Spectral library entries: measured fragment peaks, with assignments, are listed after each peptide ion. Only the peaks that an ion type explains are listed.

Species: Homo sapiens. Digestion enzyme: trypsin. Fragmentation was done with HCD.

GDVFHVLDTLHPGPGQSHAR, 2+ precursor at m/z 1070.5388
906.455 = 100 = y9 | 655.321 = 32 = b6 | 1043.513 = 27 = y10 | 556.252 = 26 = b5 | 1234.624 = 25 = b11 |
1485.760 = 21 = b14 | 1257.647 = 18 = y12 | 883.432 = 18 = b8 | 1062.031 = 15 = p-NH3++ | 1372.674 = 15 = y13 |
1097.564 = 11 = b10 | 528.257 = 11 = a5 | 768.404 = 10 = b7 | 861.444 = 10 = y16++ | 1079.556 = 9 = b10-H2O |
1584.828 = 9 = y15 | 1206.631 = 9 = a11 | 1061.534 = 9 = p-H2O++ | 627.326 = 8 = a6 | 175.119 = 7 = y1 |
1156.598 = 7 = y11 | 752.381 = 7 = y7 | 934.982 = 6 = y17++ | 110.072 = 6 = imm. H | 809.402 = 6 = y8 |
966.467 = 6 = b9-H2O | 889.428 = 5 = y9-NH3 | 384.203 = 3 = internal-VFH | 272.125 = 3 = b3 | 465.245 = 3 = internal-HVLD |
470.248 = 3 = y4 | 383.216 = 3 = y3 | 792.918 = 3 = y15++ | 246.157 = 3 = y2
Confidence: very strong, 99%

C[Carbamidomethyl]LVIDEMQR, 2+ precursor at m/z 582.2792
246.126 = 100 = a2 | 890.437 = 74 = y7 | 791.366 = 62 = y6 | 274.120 = 54 = b2 | 678.282 = 32 = y5 |
373.188 = 26 = b3 | 563.256 = 20 = y4 | 133.042 = 14 = a1 | 175.118 = 9 = y1 | 1003.518 = 7 = y8 |
102.055 = 7 = imm. E | 434.214 = 6 = y3 | 345.196 = 5 = a3
Confidence: very strong, 99%

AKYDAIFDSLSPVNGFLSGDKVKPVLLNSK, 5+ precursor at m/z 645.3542
120.081 = 100 = imm. F | 671.388 = 91 = y19+++ | 908.518 = 68 = y17++ | 129.102 = 58 = y1-H2O | 662.348 = 58 = b6 |
700.398 = 57 = y20+++ | 201.123 = 52 = internal-SL | 169.133 = 49 = internal-PV-CO | 770.476 = 44 = y7 | 173.128 = 33 = internal-SL-CO |
1011.475 = 30 = b9 | 1006.580 = 27 = y19++ | 692.910 = 27 = y13++ | 851.496 = 27 = y16++ | 197.128 = 26 = internal-PV |
549.266 = 26 = b5 | 993.466 = 23 = b9-H2O | 263.102 = 20 = internal-FD | 749.459 = 20 = y14++ | 350.133 = 19 = internal-YDA |
958.048 = 19 = y18++ | 185.091 = 17 = internal-SP | 157.097 = 14 = internal-SP-CO | 1050.095 = 13 = y20++ | 136.075 = 13 = imm. Y |
478.229 = 13 = b4 | 200.139 = 13 = b2 | 924.436 = 12 = b8 | 809.419 = 12 = b7 | 898.565 = 11 = y8 |
348.188 = 10 = y3 | 311.170 = 10 = internal-PVN
Confidence: very strong, 99%